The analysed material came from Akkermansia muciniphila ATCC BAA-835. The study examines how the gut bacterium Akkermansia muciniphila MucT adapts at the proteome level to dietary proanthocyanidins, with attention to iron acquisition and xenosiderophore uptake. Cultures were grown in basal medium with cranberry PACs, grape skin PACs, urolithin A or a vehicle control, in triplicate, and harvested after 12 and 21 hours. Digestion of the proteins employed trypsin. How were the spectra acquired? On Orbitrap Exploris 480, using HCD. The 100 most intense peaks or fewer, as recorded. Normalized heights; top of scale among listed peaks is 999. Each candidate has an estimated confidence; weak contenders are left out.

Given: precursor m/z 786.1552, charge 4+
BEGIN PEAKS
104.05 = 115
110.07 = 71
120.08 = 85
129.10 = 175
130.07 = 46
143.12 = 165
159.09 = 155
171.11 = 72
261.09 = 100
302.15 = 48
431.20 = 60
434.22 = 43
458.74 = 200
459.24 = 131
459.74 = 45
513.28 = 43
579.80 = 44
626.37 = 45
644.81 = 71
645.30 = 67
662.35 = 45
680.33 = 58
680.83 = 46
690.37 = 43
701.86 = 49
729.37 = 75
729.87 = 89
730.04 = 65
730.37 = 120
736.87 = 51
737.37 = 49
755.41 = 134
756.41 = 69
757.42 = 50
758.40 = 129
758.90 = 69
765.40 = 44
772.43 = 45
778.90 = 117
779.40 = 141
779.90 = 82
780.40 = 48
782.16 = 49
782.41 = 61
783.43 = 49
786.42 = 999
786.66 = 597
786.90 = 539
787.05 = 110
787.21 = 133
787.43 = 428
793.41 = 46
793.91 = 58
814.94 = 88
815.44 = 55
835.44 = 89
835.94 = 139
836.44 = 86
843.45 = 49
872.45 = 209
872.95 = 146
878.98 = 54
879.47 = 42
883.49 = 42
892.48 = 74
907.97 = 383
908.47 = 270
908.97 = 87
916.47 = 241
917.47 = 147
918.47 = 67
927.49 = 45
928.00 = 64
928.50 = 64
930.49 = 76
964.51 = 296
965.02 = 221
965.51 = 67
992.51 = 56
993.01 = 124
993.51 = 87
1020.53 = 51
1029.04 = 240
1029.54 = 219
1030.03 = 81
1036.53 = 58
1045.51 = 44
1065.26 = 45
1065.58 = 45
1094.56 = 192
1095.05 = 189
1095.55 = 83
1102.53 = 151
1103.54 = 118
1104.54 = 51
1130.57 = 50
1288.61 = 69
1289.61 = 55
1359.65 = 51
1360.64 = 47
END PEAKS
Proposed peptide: VARGELEKGMSPMAVLLAWGEPEQKMAGR
Conf.: 99%
Lower-ranked matches: none
Molecular formula: C136H225N39O40S3; Theoretical neutral mass: 3140.5933 Da; Explained intensity: 36%; Bond coverage: 16 of 28; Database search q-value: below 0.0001; Source protein: Lipoprotein (Amuc_0897, B2UQJ5); Position in protein: 47-75; Stretches of unproven order: V1-A2, R3-E5, G9-S11, P12-A14, P22-E23, Q24-K25, M26-R29
Interpreted peaks: {"104.05": "immonium M", "143.12": "a_2", "159.09": "immonium W", "171.11": "b_2", "302.15": "int MAV", "434.22": "y_4", "458.74": "y_8(2+)", "459.24": "int QKMA", "513.28": "b_5", "579.80": "b_11(2+)", "626.37": "b_6", "644.81": "y_11(2+)", "680.33": "y_12(2+)", "680.83": "y_12(2+) 13C", "690.37": "y_6", "729.37": "b_14(2+)", "729.87": "b_14(2+) 13C", "730.37": "b_14(2+) 13C2", "736.87": "y_13(2+)", "737.37": "y_13(2+) 13C", "755.41": "b_7", "756.41": "b_7 13C", "757.42": "b_7 13C2", "778.90": "b_15(2+)", "779.40": "b_15(2+) 13C", "779.90": "b_15(2+) 13C2", "780.40": "b_15(2+) 13C3", "793.41": "y_14(2+)", "793.91": "y_14(2+) 13C", "835.44": "b_16(2+)", "835.94": "b_16(2+) 13C", "836.44": "b_16(2+) 13C2", "883.49": "b_8", "916.47": "y_8", "917.47": "y_8 13C", "918.47": "y_8 13C2", "927.49": "b_18(2+)", "928.00": "b_18(2+) 13C", "928.50": "b_18(2+) 13C2", "992.51": "y_18(2+)", "993.01": "y_18(2+) 13C", "993.51": "y_18(2+) 13C2", "1045.51": "y_9", "1102.53": "y_10", "1103.54": "y_10 13C", "1104.54": "y_10 13C2", "1288.61": "y_11", "1289.61": "y_11 13C", "1359.65": "y_12", "1360.64": "y_12 13C"}